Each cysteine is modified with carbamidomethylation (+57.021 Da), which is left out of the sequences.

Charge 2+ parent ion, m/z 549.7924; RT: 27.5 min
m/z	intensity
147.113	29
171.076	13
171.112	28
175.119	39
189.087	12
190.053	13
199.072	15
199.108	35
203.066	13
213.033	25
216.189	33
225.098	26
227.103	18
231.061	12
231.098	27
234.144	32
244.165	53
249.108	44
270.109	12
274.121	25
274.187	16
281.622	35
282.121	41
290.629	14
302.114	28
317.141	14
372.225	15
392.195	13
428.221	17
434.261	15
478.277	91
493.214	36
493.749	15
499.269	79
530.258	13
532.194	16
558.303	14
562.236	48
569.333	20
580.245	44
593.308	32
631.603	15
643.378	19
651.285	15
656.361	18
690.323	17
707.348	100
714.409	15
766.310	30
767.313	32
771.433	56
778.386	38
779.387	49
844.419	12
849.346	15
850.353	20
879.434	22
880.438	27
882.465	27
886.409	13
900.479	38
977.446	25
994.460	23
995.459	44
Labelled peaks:
- 147.113: y1 +K
- 244.165: y2 +P
- 372.225: y4 +GA
- 643.378: y7 +GTL
- 714.409: y8 +A
- 771.433: y9 +G
- 900.479: y10 +E
- 499.269: y11^2 +P
- 199.108: b2 +TP
- 569.333: y6-17
- 882.465: y10-18
- 171.112: a2
Best candidate: TPEGAGTLGAPK
Conf.: 99%
Competing matches: n/a
Mods: none | Chemical formula: C47H79N13O17 | Monoisotopic mass: 1097.5717 Da | Precursor error: -1.3 ppm | Bond coverage: 8 of 11 | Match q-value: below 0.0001 | Protein's organism: Bos taurus
Apparently also in the isolation window: HSGPNSADTANDGFVR, 3+, precursor 548.92. Ions: y1 175.119, b2 225.098, y2 274.187, b3 282.121, y4 478.277, b5 493.214, b6 580.245, y5 593.308, b7 651.285, y6 707.348, b8 766.310, y7 778.386, y8 879.434, y9 994.460

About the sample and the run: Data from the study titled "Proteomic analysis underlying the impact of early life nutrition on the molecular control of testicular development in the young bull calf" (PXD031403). The sample was prepared from Bos taurus. Protein cleavage by trypsin. The spectra come from Q Exactive, and fragmentation was by HCD.